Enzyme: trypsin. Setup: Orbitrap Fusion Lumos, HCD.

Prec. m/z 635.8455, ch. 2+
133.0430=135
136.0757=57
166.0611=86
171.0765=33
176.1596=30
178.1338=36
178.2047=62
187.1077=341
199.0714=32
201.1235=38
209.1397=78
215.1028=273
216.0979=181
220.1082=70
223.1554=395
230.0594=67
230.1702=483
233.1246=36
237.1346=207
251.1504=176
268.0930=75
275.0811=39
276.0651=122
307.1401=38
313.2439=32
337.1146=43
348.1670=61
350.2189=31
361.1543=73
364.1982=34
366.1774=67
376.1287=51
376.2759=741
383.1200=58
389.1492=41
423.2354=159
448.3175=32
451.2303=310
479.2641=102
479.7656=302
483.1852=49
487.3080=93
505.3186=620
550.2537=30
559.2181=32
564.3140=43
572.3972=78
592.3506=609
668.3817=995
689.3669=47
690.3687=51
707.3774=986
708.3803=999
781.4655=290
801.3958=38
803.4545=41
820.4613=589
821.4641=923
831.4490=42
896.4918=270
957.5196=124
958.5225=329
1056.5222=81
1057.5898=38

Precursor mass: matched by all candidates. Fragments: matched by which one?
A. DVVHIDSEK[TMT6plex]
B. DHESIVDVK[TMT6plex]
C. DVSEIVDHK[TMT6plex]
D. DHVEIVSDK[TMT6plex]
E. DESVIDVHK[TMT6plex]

A = DVVHIDSEK[TMT6plex].

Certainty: near certain
Marked peaks: 707.3774: y4 | 376.2759: y1 | 505.3186: y2 | 592.3506: y3 | 820.4613: y5 | 230.1702: tag ion | 187.1077: a2 | 451.2303: b4 | 215.1028: b2 | 423.2354: a4 | 957.5196: y6 | 479.2641: y6^2 | 487.3080: y2-18 | 366.1774: int(HID) | 689.3669: y4-18 | 564.3140: b5 | 350.2189: int(VHI)